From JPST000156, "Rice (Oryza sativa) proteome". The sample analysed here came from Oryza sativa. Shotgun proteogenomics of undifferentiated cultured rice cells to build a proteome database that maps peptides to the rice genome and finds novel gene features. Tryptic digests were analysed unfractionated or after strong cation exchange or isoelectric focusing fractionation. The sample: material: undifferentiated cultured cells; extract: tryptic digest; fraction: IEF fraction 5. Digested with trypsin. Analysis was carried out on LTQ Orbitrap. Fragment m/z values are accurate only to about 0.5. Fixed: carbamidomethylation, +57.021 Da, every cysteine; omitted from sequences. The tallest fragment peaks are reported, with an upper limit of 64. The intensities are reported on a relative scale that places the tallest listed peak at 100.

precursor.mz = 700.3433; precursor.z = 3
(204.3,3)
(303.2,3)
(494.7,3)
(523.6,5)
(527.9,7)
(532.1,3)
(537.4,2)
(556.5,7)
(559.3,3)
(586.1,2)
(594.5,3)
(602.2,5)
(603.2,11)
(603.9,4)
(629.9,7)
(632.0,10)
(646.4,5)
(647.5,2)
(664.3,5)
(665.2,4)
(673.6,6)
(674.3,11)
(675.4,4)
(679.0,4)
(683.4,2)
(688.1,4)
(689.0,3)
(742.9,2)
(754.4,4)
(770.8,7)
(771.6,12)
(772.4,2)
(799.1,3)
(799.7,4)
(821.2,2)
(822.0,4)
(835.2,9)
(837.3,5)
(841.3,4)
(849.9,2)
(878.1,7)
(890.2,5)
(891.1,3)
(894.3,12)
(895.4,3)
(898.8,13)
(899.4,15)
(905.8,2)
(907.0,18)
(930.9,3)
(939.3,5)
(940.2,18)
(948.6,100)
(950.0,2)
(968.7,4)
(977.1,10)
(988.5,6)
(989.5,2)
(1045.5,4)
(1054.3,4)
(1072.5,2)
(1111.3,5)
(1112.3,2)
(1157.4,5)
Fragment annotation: 204.3 -> y(2)+, 303.2 -> y(3)+, 559.3 -> y(5)+, 674.3 -> y(6)+, 837.3 -> y(7)+, 894.3 -> y(8)+, 1054.3 -> y(9)+, 1111.3 -> y(10)+, 629.9 -> y(11)++, 822.0 -> y(15)++, 754.4 -> b(7)+, 841.3 -> b(8)+, 988.5 -> b(9)+, 494.7 -> b(9)++, 1045.5 -> b(10)+, 603.2 -> b(11)++, 632.0 -> b(12)++, 770.8 -> b(14)++, 835.2 -> b(15)++, 898.8 -> b(16)++, 948.6 -> b(17)++, 977.1 -> b(18)++, 675.4 -> y(6)+ 13C, 895.4 -> y(8)+ 13C, 989.5 -> b(9)+ 13C, 1112.3 -> y(10)+ 13C
Assignment: SNVRPSLSFGCGYDQQVGK (very strong)
Formula: C89H139N27O30S; Calculated mass: 2097.9902 Da; Error: +8.5 ppm; Share of listed intensity explained: 57%; Backbone bonds with an ion: 13 of 18; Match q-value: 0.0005; Measured neutral mass: 2098.008 Da; Order not fixed by the main ion series: S1-R4, P5-L7